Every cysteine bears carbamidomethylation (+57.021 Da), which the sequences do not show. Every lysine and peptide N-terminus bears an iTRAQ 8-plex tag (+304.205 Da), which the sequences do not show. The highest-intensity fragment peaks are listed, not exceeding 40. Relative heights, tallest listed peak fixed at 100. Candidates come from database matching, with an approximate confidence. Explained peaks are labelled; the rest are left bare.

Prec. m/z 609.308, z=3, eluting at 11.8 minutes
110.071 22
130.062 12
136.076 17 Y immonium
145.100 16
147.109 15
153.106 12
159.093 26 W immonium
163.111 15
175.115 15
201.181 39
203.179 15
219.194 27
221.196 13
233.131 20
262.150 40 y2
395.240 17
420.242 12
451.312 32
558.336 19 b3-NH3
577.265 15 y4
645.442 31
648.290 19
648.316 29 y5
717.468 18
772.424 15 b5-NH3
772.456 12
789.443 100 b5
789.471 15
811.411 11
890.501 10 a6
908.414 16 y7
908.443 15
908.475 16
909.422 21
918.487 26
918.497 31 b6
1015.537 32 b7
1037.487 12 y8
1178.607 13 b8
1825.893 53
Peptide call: RGGVDEPYAWESR
Assignment confidence: 99%
Mods: only the fixed ones
Bond coverage: 6 of 12
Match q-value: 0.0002
Measured neutral mass: 1824.902 Da
Stretches of unproven order: R1-D5, W10-E11, S12-R13

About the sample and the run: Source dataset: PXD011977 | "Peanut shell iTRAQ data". Sample origin: Arachis hypogaea. Experimental condition: run type: fraction series; material: shell; extract: high-pH reversed-phase peptide fraction; itraq channels: mixed treatment conditions. The digesting enzyme was trypsin. Acquisition instrument: TripleTOF 5600.